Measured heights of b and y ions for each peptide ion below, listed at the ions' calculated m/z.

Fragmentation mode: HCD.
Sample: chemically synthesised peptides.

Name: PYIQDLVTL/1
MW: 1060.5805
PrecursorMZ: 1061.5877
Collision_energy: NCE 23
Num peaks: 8
261.123 3 b2
374.207 5 b3
502.266 17 b4
617.293 24 b5
688.388 5 y6
730.377 43 b6
829.445 100 b7
930.493 37 b8

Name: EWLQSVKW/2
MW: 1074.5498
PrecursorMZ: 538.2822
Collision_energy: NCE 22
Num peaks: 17
205.097 82 y1
316.129 32 b2
324.179 6 y5 2+
333.192 70 y2
380.721 27 y6 2+
429.213 10 b3
432.261 14 y3
436.237 1 b7 2+
473.761 6 y7 2+
519.293 100 y4
557.272 5 b4
644.304 3 b5
647.351 82 y5
743.372 14 b6
760.435 70 y6
871.467 8 b7
946.515 2 y7

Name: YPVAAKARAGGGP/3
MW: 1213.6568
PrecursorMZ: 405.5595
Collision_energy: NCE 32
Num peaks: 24
116.071 100 y1
173.092 35 y2
230.114 2 y3
261.123 20 b2
287.135 2 y4
351.203 53 b7 2+
357.206 27 y8 2+
358.172 3 y5
360.192 6 b3
392.725 31 y9 2+
428.243 100 y10 2+
429.253 7 b8 2+
431.229 5 b4
477.778 83 y11 2+
514.273 15 y6
521.793 2 b11 2+
526.304 96 y12 2+
550.304 9 b12 2+
585.310 73 y7
713.405 39 y8
784.442 45 y9
855.480 81 y10
857.499 5 b8
954.548 12 y11

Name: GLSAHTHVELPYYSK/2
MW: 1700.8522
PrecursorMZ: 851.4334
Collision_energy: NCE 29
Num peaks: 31
147.113 16 y1
171.113 3 b2
234.145 52 y2
258.145 5 b3
397.208 45 y3
466.241 26 b5
466.733 9 b9 2+
523.275 24 b10 2+
560.271 8 y4
567.289 30 b6
568.293 11 y9 2+
571.801 26 b11 2+
653.333 20 b12 2+
657.324 100 y5
687.346 23 y11 2+
704.347 20 b7
722.865 11 y12 2+
734.865 9 b13 2+
766.381 14 y13 2+
770.408 24 y6
778.381 4 b14 2+
803.416 27 b8
899.451 21 y7
932.458 35 b9
998.519 19 y8
1045.542 86 b10
1135.578 32 y9
1236.626 27 y10
1305.659 19 b12
1373.685 9 y11
1468.722 13 b13

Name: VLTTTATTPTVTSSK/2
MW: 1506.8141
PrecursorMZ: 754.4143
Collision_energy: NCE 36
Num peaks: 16
147.113 6 y1
213.160 50 b2
234.145 10 y2
314.207 11 b3
321.177 16 y3
360.200 4 y7 2+
422.225 43 y4
521.293 13 y5
622.341 5 y6
719.393 100 y7
820.441 29 y8
921.489 36 y9
992.526 30 y10
1093.573 22 y11
1194.621 11 y12
1295.669 9 y13

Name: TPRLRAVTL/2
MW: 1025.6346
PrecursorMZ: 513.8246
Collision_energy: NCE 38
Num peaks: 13
132.102 48 y1
199.108 8 b2
233.150 100 y2
312.701 28 b5 2+
332.218 8 y3
348.219 16 b6 2+
355.209 4 b3
397.753 12 b7 2+
414.774 8 y7 2+
448.277 16 b8 2+
463.301 72 y8 2+
559.356 28 y5
672.440 56 y6

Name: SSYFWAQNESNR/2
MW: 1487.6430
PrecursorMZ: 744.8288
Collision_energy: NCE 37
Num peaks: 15
175.071 5 b2
175.119 17 y1
289.162 5 y2
338.135 16 b3
376.194 23 y3
485.203 3 b4
505.237 10 y4
619.279 24 y5
671.282 3 b5
742.320 2 b6
747.338 35 y6
818.375 100 y7
1004.454 80 y8
1151.523 29 y9
1314.586 4 y10